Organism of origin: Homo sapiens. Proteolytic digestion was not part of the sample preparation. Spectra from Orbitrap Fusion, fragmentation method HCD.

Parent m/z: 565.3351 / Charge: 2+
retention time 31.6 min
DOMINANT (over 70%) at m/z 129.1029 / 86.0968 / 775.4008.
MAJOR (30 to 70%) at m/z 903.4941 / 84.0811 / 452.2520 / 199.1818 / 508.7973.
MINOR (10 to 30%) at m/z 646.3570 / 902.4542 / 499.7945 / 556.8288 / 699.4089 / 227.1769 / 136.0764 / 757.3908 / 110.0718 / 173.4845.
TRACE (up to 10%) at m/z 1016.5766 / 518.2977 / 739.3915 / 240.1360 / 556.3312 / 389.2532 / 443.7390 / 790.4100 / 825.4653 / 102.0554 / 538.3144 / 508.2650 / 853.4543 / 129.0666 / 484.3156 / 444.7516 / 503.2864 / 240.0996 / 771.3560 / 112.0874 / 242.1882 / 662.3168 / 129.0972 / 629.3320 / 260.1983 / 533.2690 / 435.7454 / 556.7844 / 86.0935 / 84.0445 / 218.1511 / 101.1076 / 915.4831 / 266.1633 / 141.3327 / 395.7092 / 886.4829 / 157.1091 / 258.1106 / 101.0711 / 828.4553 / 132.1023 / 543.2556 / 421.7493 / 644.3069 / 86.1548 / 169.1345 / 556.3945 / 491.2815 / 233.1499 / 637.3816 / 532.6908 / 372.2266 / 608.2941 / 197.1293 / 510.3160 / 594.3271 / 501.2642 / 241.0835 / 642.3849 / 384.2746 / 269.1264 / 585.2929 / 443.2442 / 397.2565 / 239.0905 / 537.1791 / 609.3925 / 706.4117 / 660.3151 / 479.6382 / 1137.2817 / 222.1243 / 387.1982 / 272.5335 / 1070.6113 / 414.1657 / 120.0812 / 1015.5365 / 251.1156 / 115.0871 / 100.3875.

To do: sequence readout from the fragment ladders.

Charge 2+ and m/z 565.3351 put the neutral mass of the precursor at 1128.656 Da.

y ions read from the C-terminal end; the starting point is water plus a proton (19.018):
y1 132.1023: +113.0845 = L/I
y2 233.1499: +101.0476 = T
y3 389.2532: +156.1033 = R
y4 518.2977: +129.0445 = E
y5 646.3570: +128.0593 = Q
y6 775.4008: +129.0438 = E
y7 903.4941: +128.0933 = K
y8 1016.5766: +113.0825 = L/I
From the last y ion to the intact peptide (MH+): 113.09 = L/I

b series, read from the N-terminus, beginning at a proton (1.007):
b2 227.1769: +226.1696 = a gap consistent with L/I + L/I
b4 484.3156: +257.1387 = a gap (could be E + K, or R + T, in either order)

With a calculated mass of 1128.650 Da, LLKEQERTL is the matched peptide. Caveat: nothing in these steps tells L from I.

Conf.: very strong
Annotation: 132.1023 y1; 233.1499 y2; 389.2532 y3; 518.2977 y4; 646.3570 y5; 775.4008 y6; 903.4941 y7; 452.2520 y7(2+); 1016.5766 y8; 508.7973 y8(2+); 227.1769 b2; 484.3156 b4; 499.7945 b8(2+); 372.2266 y3-NH3; 501.2642 y4-NH3; 629.3320 y5-NH3; 757.3908 y6-H2O; 443.2442 y7-H2O(2+); 443.7390 y7-NH3(2+); 199.1818 a2; 556.3312 precursor-H2O(2+); 556.8288 precursor-NH3(2+); 240.0996 int. EQ-H2O; 242.1882 int. LK; 258.1106 int. EQ; 387.1982 int. ERT; 543.2556 int. EQER; 84.0445 immonium E-H2O; 84.0811 immonium K-NH3; 86.0968 immonium L/I; 101.0711 immonium Q; 101.1076 immonium K; 102.0554 immonium E; 112.0874 immonium R-NH3